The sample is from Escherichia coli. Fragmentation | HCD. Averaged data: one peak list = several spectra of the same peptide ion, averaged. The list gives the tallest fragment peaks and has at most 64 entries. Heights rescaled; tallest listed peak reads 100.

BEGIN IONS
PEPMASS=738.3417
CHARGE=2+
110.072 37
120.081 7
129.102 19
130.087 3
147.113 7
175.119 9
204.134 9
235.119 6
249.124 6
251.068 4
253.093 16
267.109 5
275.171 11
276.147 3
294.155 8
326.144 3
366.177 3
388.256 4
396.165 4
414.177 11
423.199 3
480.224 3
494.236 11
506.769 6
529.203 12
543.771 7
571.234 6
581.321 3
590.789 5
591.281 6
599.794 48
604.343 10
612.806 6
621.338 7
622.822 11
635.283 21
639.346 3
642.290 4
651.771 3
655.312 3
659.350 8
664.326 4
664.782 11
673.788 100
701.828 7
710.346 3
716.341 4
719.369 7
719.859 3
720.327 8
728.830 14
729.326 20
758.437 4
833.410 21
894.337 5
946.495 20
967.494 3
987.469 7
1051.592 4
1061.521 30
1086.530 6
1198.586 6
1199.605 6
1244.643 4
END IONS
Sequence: FEHDIN[Deamidated]DNTTIR (prob. 98%)
Mods: deamidation on N6
Elemental formula: C62H94N18O24
Theoretical neutral mass: 1474.6688 Da
Explained intensity: 18%
Bonds covered: 6 of 11
Species: Escherichia coli
Peak assignments: immonium H 110.072, immonium F 120.081, y1 175.119, a2 249.124, internal-HDI 366.177, b3-H2O 396.165, b3 414.177, b4 529.203, y10-H2O++ 591.281, y5 604.343, b5 642.290, y6 719.369